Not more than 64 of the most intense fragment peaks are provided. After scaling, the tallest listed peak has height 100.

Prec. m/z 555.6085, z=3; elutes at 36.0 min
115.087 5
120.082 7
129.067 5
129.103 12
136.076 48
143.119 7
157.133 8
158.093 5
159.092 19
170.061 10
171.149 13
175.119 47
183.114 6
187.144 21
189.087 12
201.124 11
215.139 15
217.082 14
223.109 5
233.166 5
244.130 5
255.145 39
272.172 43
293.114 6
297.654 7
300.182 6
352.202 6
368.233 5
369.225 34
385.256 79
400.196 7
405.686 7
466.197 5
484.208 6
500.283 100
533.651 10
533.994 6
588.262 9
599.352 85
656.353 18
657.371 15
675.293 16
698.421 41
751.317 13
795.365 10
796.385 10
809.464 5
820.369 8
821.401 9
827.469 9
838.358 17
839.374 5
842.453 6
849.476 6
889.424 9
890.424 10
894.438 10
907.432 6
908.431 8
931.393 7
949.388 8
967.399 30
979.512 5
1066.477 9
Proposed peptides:
* SEDKGASYEVVDIPR: 0.99
Error: -1.0 ppm
Matched intensity: 63%
Cleavages seen: 10 of 14
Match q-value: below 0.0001
Source protein: Elongation factor G (fusA, Q0RRS4)
Residues: 190-204
Species: Frankia alni
Neutral mass: 1663.804 Da
Fragment annotation:
129.067 internal-GA
136.076 imm(Y)
158.093 y(1)-NH3
175.119 y(1)
189.087 a(2)
217.082 b(2)
244.130 internal-DK
255.145 y(2)-NH3
272.172 y(2)
293.114 internal-YE
300.182 y(5)++
368.233 y(3)-NH3
385.256 y(3)
484.208 b(9)++
500.283 y(4)
588.262 b(6)
599.352 y(5)
675.293 b(7)
698.421 y(6)
827.469 y(7)
838.358 b(8)
949.388 b(9)-H2O
967.399 b(9)
1066.477 b(10)

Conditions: Sample organism: Frankia alni ACN14a. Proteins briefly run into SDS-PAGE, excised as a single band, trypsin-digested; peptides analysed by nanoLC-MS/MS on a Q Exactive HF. Experimental condition: strain: ACN14a. Proteolytic enzyme: trypsin.